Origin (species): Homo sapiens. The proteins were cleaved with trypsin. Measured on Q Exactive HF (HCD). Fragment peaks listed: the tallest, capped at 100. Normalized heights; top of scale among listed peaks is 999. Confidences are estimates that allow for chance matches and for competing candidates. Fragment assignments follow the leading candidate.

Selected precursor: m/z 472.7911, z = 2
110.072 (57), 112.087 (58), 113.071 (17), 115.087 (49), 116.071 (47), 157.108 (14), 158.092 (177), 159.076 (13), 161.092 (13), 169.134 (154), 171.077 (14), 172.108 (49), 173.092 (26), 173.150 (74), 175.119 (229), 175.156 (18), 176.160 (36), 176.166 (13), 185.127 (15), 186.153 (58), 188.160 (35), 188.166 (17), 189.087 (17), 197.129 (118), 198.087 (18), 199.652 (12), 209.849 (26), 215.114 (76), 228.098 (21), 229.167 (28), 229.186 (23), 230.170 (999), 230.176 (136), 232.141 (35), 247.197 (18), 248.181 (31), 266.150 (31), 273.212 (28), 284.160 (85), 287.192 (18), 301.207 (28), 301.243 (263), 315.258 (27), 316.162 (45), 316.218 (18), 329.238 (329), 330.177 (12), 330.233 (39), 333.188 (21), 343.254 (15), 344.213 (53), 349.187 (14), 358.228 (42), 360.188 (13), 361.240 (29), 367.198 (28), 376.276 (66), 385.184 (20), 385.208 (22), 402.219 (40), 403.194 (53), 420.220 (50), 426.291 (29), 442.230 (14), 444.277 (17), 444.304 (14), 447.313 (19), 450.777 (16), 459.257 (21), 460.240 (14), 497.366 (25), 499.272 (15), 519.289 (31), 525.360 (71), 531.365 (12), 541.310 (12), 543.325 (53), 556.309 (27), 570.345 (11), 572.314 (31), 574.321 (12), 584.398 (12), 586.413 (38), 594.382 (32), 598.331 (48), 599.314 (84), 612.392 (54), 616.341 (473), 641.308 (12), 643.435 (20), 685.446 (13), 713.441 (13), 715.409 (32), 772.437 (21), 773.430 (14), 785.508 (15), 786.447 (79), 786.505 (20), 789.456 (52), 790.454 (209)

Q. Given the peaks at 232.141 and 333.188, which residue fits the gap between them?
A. The two peaks differ by 101.047; this matches threonine (T), residue mass 101.048.

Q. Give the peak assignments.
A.
* 175.119 = y1 +R
* 232.141 = y2 +G
* 333.188 = y3 +T
* 420.220 = y4 +S
* 519.289 = y5 +V
* 616.341 = y6 +P
* 329.238 = b1 +(+229.16)-V
* 426.291 = b2 +P
* 525.360 = b3 +V
* 612.392 = b4 +S
* 713.441 = b5 +T
* 157.108 = y1-H2O
* 158.092 = y1-NH3
* 215.114 = y2-NH3
* 316.162 = y3-NH3
* 403.194 = y4-NH3
* 598.331 = y6-H2O
* 599.314 = y6-NH3
* 594.382 = b4-H2O
* 301.243 = a1
* 497.366 = a3
* 584.398 = a4
* 685.446 = a5
* 266.150 = int PVS-H2O
* 284.160 = int PVS
* 385.208 = int PVST
* 442.230 = int PVSTG
* 112.087 = Imm-R-NH3
* 230.170 = tag ion

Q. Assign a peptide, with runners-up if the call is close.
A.
* (+229.16)-VPVSTGR, 99%

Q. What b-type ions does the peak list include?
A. b1, b2, b3, b4 and b5.